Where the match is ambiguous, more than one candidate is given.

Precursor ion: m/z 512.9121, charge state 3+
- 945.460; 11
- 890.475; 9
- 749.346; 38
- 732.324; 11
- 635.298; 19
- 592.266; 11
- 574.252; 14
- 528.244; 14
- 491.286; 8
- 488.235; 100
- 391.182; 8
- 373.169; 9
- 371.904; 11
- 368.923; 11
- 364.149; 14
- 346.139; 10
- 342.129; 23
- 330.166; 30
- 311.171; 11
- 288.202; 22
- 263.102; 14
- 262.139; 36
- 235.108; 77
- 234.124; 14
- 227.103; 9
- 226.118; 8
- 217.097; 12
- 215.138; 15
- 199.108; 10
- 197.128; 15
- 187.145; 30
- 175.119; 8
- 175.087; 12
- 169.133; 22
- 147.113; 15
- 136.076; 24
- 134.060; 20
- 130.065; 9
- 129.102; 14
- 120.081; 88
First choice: DFTLDPVNFPEDK
Estimated confidence: firm, 99%
Calculated mass: 1535.7144 Da; Mass error: +0.1 ppm; Backbone bonds with an ion: 9 of 12; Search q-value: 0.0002; Measured neutral mass: 1535.714 Da; Order taken from the database: D1-F2, L4-D5, P6-V7
Ion assignments:
mz,ion
120.081,Imm-F
129.102,y1-H2O
147.113,y1
169.133,PV-CO internal
187.145,TL-CO internal
197.128,PV internal
199.108,PE-CO internal
215.138,TL internal
227.103,PE internal
235.108,a2
262.139,y2
263.102,b2
311.171,PVN internal
330.166,TLD internal
342.129,PED internal
346.139,b3-H2O
364.149,b3
373.169,y3-H2O
391.182,y3
488.235,y4
574.252,b5-H2O
592.266,b5
635.298,y5
732.324,y6-NH3
749.346,y6
945.460,y8

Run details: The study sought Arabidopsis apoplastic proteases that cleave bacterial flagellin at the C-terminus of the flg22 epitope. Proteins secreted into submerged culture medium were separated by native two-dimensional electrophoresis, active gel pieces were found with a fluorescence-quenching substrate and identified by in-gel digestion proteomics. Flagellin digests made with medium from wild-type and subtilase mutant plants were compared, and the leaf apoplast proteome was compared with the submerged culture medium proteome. Sample conditions: organism: Arabidopsis thaliana; strain: Columbia; material: native 2D gel piece of submerged culture medium; genotype: wild type; medium: B5 liquid medium with 1% sucrose; extract: in-gel Lys-C/trypsin digest. The digest was prepared with trypsin. The measurements used Q Exactive as the mass spectrometer and HCD for fragmentation.